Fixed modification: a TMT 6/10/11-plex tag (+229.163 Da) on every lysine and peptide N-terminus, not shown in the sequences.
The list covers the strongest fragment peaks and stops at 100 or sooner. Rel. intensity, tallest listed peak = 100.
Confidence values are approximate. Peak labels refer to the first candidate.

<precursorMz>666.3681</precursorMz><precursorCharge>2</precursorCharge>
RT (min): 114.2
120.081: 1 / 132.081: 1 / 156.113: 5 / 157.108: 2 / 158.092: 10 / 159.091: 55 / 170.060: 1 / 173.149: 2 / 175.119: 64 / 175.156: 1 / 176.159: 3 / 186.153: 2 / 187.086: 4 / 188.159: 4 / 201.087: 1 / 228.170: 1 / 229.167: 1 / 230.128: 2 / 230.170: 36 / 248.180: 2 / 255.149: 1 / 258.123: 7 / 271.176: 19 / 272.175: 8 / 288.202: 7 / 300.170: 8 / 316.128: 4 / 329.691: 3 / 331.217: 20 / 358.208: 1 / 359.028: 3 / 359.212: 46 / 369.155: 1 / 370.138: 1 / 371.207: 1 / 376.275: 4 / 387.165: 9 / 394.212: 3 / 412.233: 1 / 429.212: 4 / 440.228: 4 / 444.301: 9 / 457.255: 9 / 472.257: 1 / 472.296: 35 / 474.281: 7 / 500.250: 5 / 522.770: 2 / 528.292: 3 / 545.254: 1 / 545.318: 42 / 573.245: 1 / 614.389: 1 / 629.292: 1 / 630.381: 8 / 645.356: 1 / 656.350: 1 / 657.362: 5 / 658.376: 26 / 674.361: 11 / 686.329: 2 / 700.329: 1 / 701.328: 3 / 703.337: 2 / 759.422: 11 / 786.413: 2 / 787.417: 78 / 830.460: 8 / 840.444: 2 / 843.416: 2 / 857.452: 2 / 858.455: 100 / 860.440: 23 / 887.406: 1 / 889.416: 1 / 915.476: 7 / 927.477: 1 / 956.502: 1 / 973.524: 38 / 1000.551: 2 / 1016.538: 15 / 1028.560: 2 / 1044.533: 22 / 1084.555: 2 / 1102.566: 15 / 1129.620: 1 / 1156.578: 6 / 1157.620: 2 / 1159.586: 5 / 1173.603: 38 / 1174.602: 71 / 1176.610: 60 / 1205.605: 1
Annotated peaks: 175.119: y1 | 288.202: y2 | 474.281: y3 | 545.318: y4 | 674.361: y5 | 860.440: y6 | 973.524: y7 | 359.212: b1 | 472.296: b2 | 658.376: b3 | 787.417: b4 | 858.455: b5 | 1044.533: b6 | 1157.620: b7 | 157.108: y1-H2O | 158.092: y1-NH3 | 271.176: y2-NH3 | 457.255: y3-NH3 | 528.292: y4-NH3 | 656.350: y5-H2O | 843.416: y6-NH3 | 956.502: y7-NH3 | 840.444: b5-H2O | 331.217: a1 | 444.301: a2 | 630.381: a3 | 759.422: a4 | 830.460: a5 | 1016.538: a6 | 1129.620: a7 | 657.362: p-H2O++ | 201.087: int(EA) | 230.128: int(AW-CO) | 258.123: int(AW) | 272.175: int(LW-CO) | 300.170: int(LW) | 316.128: int(WE) | 369.155: int(WEA-H2O) | 371.207: int(AWL) | 387.165: int(WEA) | 429.212: int(LWE) | 500.250: int(LWEA) | 573.245: int(WEAW) | 159.091: imm. W | 230.170: cleaved tag
Candidates, best first:
1. ELWEAWLR, probability 99%
Modifications: only the fixed ones
Molecular formula: C61[13C]4H95N14[15N]O15
Matched intensity: 73%
Neutral mass: 1330.722 Da

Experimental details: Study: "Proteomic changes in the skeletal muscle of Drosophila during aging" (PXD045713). The specimen is from Drosophila melanogaster. Sample details: run type: fraction series; strain: w1118; material: thorax (skeletal muscle), male; mixed conditions: age 1 week and 8 weeks; fraction: 3. Digestion of the proteins employed trypsin. MS instrument: Orbitrap Fusion | fragmentation: HCD.